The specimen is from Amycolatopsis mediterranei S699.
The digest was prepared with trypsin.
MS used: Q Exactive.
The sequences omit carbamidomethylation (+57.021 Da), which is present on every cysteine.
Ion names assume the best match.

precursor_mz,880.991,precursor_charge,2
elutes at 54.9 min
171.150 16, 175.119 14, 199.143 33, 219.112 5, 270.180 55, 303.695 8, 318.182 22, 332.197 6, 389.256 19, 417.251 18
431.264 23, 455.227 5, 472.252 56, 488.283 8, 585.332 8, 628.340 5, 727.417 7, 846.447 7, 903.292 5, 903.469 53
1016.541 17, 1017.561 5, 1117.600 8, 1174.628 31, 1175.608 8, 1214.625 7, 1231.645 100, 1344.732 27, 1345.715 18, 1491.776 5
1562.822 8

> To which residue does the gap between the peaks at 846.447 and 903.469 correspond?
The difference is 57.022, which corresponds to glycine (G), residue mass 57.021.

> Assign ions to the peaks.
175.119 [y_1], 472.252 [y_4], 585.332 [y_5], 846.447 [y_7], 903.469 [y_8], 1016.541 [y_9], 1117.600 [y_10], 1174.628 [y_11], 1231.645 [y_12], 1344.732 [y_13], 1491.776 [y_14], 1562.822 [y_15], 199.143 [b_2], 270.180 [b_3], 417.251 [b_4], 455.227 [y_4-NH3], 1214.625 [y_12-NH3], 727.417 [b_8-H2O], 171.150 [a_2], 389.256 [a_4], 219.112 [internal AF], 318.182 [internal VAF], 332.197 [internal AFL], 431.264 [internal VAFL]

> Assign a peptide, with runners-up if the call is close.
{"VVAFLGGTIGNFLPAER": "99%"}

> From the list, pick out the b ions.
b2, b3 and b4.

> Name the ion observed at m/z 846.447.
It is y_7 at m/z 846.447: the last 7 residues (NFLPAER), charge 1+.

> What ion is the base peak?
You are looking at y_12 at m/z 1231.645, which corresponds to the last 12 residues (GGTIGNFLPAER), charge 1+.

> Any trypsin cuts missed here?
Missed sites: 0.